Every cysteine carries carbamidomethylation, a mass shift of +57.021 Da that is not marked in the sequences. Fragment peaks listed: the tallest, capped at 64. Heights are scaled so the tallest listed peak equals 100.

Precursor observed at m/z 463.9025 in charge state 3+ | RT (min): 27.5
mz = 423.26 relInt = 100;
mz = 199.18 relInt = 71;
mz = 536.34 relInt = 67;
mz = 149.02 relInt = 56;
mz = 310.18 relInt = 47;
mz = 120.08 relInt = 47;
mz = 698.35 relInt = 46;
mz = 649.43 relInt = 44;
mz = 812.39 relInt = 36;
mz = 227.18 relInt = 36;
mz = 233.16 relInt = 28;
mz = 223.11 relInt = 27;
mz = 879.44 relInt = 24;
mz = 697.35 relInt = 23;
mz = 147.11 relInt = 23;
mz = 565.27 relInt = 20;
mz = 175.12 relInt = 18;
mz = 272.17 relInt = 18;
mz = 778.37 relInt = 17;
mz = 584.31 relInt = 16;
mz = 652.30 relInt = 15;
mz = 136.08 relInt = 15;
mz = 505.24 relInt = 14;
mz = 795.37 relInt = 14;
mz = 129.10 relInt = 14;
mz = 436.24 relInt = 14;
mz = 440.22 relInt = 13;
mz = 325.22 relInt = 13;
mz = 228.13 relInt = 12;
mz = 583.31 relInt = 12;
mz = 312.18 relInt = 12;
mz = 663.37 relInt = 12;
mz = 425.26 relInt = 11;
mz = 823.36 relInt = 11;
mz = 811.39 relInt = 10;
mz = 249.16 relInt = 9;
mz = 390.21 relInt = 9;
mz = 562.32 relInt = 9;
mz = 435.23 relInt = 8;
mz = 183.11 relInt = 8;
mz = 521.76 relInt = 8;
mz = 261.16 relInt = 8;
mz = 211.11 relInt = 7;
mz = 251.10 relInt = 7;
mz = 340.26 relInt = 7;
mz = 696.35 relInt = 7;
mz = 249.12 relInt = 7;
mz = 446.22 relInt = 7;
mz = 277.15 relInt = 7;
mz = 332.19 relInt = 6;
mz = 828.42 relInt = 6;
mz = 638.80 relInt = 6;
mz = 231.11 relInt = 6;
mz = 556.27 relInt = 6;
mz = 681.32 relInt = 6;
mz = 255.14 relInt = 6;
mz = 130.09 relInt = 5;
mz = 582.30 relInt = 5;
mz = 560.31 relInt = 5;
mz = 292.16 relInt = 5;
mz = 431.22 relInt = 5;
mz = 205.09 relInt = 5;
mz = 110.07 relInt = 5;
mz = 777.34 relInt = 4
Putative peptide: LFSSQYGKM[+15.9949]ANK
Probability correct: 0.65
Other candidates: none found
Precursor neutral mass: 1388.686 Da
Interpreted peaks: imm(F) (120.08), y1-H2O (129.10), y1-NH3 (130.09), imm(Y) (136.08), y1 (147.11), a2 (233.16), b2 (261.16), y3 (332.19), y9(2+) (521.76), b10-H2O(2+) (556.27), b10(2+) (565.27), y11(2+) (638.80)

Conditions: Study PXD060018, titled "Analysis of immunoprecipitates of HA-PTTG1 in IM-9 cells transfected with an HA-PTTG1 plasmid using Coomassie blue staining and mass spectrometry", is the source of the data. In terms of species, the sample is from Homo sapiens. Recorded for this sample: strain: IM-9; material: cells; genotype: overexpression of HA-PTTG1; treatment: anti-HA immunoprecipitation (bait HA-PTTG1); extract: anti-HA agarose immunoprecipitate, SDS-PAGE gel bands. Peptides were produced with trypsin as the protease. Which instrument and fragmentation? LTQ Orbitrap and HCD.